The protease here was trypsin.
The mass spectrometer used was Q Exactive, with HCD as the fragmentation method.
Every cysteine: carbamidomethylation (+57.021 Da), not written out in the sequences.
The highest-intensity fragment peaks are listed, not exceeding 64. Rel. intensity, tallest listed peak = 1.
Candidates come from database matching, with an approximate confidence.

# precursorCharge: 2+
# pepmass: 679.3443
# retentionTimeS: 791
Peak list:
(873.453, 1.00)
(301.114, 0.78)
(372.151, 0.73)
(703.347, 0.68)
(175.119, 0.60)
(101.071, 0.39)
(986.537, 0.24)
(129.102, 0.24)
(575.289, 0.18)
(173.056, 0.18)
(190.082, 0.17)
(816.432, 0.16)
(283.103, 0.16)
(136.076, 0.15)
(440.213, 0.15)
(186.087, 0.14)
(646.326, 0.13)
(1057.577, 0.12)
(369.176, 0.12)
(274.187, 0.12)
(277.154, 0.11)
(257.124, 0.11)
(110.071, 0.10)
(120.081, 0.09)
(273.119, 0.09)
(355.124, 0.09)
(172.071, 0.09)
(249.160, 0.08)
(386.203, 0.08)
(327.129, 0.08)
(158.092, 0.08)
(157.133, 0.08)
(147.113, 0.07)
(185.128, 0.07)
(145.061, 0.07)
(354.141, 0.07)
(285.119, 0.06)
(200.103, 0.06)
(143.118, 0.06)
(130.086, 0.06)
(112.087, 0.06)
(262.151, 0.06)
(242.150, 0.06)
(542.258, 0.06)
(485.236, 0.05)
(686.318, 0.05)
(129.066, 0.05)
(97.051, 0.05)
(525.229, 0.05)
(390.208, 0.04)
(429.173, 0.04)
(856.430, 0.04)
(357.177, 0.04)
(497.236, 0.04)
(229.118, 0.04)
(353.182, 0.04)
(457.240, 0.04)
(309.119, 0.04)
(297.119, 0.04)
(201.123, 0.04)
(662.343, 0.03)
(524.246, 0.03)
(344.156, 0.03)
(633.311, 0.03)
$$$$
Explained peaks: y1 +R (175.119), y2 +S (262.151), y3 +Q (390.208), y5 +GQ (575.289), y6 +A (646.326), y7 +G (703.347), y8 +I (816.432), y9 +G (873.453), y10 +I (986.537), y11 +A (1057.577), b2 +DG (173.056), b3 +Q (301.114), b4 +A (372.151), b5 +I (485.236), b6 +G (542.258), y1-NH3 (158.092), y7-NH3 (686.318), y9-NH3 (856.430), b3-H2O (283.103), b4-H2O (354.141), b4-NH3 (355.124), b6-H2O (524.246), b6-NH3 (525.229), a2 (145.061), a3 (273.119), a4 (344.156), a5 (457.240), int GA (129.066), int AI-CO (157.133), int AI (185.128), int GQ (186.087), int QA (200.103), int AIG (242.150), int QQ (257.124), imm(Q) (101.071), imm(R-NH3) (112.087)
Interpretation: DGQAIGIGAGQQSR
Certainty: 99%
Matched intensity: 75%
Bond coverage: 11 of 13
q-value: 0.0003
Residues the ladder does not order: D1-G2, G10-Q11